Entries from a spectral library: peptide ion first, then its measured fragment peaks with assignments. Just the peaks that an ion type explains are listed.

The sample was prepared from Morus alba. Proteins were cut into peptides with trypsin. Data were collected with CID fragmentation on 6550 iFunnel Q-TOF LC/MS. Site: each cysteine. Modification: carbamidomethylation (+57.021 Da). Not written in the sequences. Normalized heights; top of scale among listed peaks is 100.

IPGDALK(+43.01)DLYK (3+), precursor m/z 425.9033
[86.095, 100] imm. L/I
[454.229, 34] b5
[692.367, 22] y5-NH3
[346.682, 19] y5-NH3 2+
[538.285, 18] y4
[129.102, 15] y1-H2O
[581.818, 15] y10 2+
[567.317, 13] b6
[423.259, 11] y3
[70.063, 10] imm. P
[310.171, 9] y2
[709.379, 8] y5
[573.301, 8] y10-NH3 2+
[84.080, 6] imm. K-NH3
[130.084, 6] y1-NH3
Confidence in the match: 90%